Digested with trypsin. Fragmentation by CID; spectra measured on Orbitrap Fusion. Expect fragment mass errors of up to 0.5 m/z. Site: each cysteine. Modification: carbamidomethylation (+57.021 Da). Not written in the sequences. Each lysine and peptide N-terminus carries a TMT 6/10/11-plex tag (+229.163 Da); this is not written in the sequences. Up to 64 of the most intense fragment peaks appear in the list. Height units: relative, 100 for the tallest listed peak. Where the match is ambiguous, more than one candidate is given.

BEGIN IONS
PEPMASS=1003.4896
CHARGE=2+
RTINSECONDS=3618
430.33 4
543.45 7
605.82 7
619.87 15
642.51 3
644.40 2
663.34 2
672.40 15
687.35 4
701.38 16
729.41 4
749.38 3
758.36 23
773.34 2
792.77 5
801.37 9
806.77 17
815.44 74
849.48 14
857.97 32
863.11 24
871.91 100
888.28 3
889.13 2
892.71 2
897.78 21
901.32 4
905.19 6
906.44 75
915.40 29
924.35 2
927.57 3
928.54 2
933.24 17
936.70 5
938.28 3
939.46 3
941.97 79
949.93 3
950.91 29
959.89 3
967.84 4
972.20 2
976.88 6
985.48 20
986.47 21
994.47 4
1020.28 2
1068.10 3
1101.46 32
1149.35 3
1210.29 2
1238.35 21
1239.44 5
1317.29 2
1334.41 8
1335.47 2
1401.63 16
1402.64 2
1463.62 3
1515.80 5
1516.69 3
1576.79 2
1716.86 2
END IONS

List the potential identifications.
SLLEGQEDHYNNLSAS (prob. 99%)

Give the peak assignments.
mz,ion
430.33,b2
543.45,b3
619.87,b9^2
644.40,a4
672.40,b4
701.38,a5 or b10^2
729.41,b5
758.36,b11^2
815.44,b12^2
863.11,b13-18^2
871.91,b13^2
888.28,y8-17
906.44,b14-18^2
915.40,b14^2
941.97,b15-18^2
950.91,b15^2
986.47,b7
994.47,p-18^2
1020.28,y9
1101.46,b8
1149.35,y10
1238.35,b9
1239.44,b9 isotope
1317.29,y12-17
1334.41,y12
1335.47,y12 isotope
1401.63,b10
1402.64,b10 isotope
1463.62,y13
1515.80,b11
1516.69,b11 isotope
1576.79,y14

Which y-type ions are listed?
y9, y10, y12, y13 and y14.

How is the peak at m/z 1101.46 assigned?
m/z 1101.46 is b8: the first 8 residues (SLLEGQED), charge 1+.